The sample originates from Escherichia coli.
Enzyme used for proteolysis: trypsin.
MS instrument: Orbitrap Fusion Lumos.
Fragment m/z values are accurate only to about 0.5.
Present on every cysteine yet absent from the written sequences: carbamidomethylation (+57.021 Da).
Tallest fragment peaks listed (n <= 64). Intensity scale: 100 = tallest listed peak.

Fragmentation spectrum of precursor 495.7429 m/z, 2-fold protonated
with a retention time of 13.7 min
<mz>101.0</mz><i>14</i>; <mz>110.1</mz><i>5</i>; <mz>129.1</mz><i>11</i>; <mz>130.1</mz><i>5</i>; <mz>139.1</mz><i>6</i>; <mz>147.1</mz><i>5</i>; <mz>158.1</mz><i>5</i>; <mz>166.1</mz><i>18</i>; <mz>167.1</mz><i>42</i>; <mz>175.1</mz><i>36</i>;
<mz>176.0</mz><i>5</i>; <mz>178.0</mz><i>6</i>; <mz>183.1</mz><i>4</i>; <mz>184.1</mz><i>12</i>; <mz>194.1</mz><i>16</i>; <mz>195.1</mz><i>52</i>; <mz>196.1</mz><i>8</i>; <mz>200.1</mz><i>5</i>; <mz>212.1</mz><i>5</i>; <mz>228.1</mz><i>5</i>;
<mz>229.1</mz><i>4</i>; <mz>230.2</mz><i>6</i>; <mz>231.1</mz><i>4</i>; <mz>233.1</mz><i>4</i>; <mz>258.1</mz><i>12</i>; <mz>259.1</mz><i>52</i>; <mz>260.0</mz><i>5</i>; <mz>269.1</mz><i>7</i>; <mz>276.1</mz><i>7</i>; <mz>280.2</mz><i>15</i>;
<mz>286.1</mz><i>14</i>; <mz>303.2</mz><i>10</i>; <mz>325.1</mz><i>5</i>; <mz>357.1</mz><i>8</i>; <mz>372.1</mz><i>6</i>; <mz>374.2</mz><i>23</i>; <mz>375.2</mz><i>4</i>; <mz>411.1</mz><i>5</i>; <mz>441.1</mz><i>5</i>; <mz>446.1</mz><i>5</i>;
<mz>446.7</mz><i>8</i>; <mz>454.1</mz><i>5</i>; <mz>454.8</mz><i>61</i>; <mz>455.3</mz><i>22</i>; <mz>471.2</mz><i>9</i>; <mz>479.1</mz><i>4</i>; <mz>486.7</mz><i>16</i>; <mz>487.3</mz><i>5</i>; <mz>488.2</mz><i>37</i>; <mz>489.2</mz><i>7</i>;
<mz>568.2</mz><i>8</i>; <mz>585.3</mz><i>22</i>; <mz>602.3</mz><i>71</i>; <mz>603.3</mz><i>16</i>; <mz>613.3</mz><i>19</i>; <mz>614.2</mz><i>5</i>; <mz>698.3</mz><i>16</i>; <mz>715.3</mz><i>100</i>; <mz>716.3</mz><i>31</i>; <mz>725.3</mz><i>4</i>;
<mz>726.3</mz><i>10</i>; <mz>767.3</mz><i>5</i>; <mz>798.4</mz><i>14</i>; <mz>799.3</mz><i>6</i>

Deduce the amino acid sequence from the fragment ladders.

Precursor at m/z 495.7429 and 2+, hence neutral mass 989.471 Da.

In the y series, reading runs from the C-terminus and begins at water plus a proton (19.018):
y1 175.1: +156.1 = R
y2 303.2: +128.1 = K/Q
y3 374.2: +71.0 = A
y4 488.2: +114.0 = N
y5 602.3: +114.1 = N
y6 715.3: +113.0 = L/I
Last y ion to MH+: 275.2 = a gap that could be C(+57.02) + D, or F + K/Q, or K/Q + M(+15.99)

Result: [275.2 Da]LNNA(K/Q)R, incomplete where a mass is shown. Each L may be isoleucine.

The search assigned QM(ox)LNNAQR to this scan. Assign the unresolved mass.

275.2 = QM(ox) (calculated 275.094)
Calculated mass 989.471 Da; observed 989.471 Da.

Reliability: near certain
Peak labels: a(1) (101.0), y(1)-NH3 (158.1), y(1) (175.1), b(2)-H2O (258.1), b(2)-NH3 (259.1), b(2) (276.1), y(2)-NH3 (286.1), y(2) (303.2), y(3)-NH3 (357.1), b(3)-NH3 (372.1), y(3) (374.2), y(3) M+1 (375.2), y(4)-NH3 (471.2), parent-H2O++ (486.7), y(4) (488.2), y(4) M+1 (489.2), y(5)-NH3 (585.3), y(5) (602.3), y(5) M+1 (603.3), y(6)-NH3 (698.3), y(6) (715.3), y(6) M+1 (716.3), b(7)-H2O (798.4)